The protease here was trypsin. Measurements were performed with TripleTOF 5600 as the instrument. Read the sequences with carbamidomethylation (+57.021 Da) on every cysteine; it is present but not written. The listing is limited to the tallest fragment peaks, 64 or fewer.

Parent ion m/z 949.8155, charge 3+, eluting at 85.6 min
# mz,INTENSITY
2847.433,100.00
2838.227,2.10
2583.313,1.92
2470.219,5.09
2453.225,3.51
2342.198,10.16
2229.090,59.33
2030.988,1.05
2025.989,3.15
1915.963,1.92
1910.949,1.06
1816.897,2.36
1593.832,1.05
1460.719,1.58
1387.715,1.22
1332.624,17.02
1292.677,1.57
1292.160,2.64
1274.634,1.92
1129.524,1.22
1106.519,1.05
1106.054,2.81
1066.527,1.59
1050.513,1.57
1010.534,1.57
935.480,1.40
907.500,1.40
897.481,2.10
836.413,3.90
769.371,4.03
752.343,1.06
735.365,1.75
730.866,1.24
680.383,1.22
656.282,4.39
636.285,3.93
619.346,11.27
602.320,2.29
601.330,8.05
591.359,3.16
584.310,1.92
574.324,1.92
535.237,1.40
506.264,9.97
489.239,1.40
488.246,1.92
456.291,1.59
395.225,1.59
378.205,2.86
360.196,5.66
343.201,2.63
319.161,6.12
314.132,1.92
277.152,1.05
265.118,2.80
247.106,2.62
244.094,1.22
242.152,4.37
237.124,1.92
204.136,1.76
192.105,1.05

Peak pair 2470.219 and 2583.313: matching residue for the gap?
With a residue mass of 113.084, leucine or isoleucine (L/I) matches the gap of 113.094.

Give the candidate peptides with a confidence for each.
1) YTIQLPTDVNEIKPGQDVTVTTDN(deam)GK [0.99]

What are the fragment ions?
204.136 (y2), 237.124 (a2), 242.152 (int. IQ), 244.094 (int. NE), 247.106 (b2-H2O), 265.118 (b2), 319.161 (y3), 343.201 (int. TIQ), 360.196 (b3-H2O), 378.205 (b3), 488.246 (b4-H2O), 489.239 (b4-NH3), 506.264 (b4), 535.237 (y5), 601.330 (b5-H2O), 602.320 (b5-NH3), 619.346 (b5), 636.285 (y6), 730.866 (y14^2), 735.365 (y7), 836.413 (y8), 935.480 (y9), 1050.513 (y10), 1066.527 (y20^2), 1106.054 (y21-H2O^2), 1106.519 (y21-NH3^2), 1274.634 (b11), 1292.160 (y24^2), 1332.624 (y13), 1387.715 (b12), 1460.719 (y14), 1816.897 (y17), 1915.963 (y18), 2030.988 (y19), 2229.090 (y21), 2342.198 (y22), 2453.225 (y23-NH3), 2470.219 (y23), 2583.313 (y24), 2847.433 (p)

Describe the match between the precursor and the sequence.
Referenced to the computed m/z of 949.8135, the error is +2.1 ppm.

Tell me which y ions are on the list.
y2, y3, y5, y6, y7, y8, y9, y10, y13, y14, y17, y18, y19, y20, y21, y22, y23 and y24.